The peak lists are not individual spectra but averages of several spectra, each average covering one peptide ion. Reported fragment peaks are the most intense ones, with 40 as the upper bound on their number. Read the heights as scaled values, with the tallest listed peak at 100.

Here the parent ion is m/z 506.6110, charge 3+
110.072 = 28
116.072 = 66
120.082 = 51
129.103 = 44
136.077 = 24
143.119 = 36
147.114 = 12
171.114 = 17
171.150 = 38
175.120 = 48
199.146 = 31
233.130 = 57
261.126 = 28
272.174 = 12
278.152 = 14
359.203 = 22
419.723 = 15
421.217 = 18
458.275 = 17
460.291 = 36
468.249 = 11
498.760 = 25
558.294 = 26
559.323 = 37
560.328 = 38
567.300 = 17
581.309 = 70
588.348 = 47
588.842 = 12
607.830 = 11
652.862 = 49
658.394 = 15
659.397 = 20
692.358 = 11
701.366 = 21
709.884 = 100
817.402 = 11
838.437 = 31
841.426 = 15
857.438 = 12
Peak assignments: y1 175.120; y4 460.291; y5 588.348; y11 2+ 652.862; y12 2+ 709.884; b7 817.402; y12-NH3 2+ 701.366; immonium F 120.082
Putative peptide: VNENRGFLQTLAR 99%
Explained intensity: 30% | Protein: Valine--tRNA ligase (valS, P07118) | Location: 837-849

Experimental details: Source organism: Escherichia coli. Fragmentation type: HCD.